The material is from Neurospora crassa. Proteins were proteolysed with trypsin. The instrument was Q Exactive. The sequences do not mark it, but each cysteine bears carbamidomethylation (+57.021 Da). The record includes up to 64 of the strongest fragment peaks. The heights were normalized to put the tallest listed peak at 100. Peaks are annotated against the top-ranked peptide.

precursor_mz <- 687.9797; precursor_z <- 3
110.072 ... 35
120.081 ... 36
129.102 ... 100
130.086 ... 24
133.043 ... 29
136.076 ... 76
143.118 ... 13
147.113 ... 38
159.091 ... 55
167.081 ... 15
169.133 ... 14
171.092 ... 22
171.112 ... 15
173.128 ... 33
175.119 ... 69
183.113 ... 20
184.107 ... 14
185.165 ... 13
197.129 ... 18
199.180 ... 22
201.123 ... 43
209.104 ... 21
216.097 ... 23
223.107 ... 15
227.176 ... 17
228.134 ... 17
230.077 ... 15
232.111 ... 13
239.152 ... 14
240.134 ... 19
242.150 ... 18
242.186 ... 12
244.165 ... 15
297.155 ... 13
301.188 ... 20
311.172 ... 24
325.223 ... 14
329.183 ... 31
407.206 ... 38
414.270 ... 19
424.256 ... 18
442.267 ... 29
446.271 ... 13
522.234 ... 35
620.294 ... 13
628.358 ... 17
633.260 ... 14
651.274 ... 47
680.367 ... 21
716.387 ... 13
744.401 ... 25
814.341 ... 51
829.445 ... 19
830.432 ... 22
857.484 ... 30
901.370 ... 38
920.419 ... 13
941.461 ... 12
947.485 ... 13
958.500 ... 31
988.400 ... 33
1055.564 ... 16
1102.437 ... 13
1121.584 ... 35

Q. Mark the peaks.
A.
175.119,y1 +R
407.206,y3 +MT
522.234,y4 +D
651.274,y5 +E
814.341,y6 +Y
901.370,y7 +S
988.400,y8 +S
1102.437,y9 +N
201.123,b2 +LS
329.183,b4 +AG
442.267,b5 +L
633.260,y5-H2O
183.113,b2-H2O
311.172,b4-H2O
424.256,b5-H2O
173.128,a2
244.165,a3
301.188,a4
414.270,a5
216.097,internal SAG
242.150,internal AGL
133.043,C(cam) immonium
136.076,Y immonium

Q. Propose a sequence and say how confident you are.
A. LSAGLIGSCTNSSYEDMTR - 0.99

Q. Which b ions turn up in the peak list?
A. b2, b4 and b5.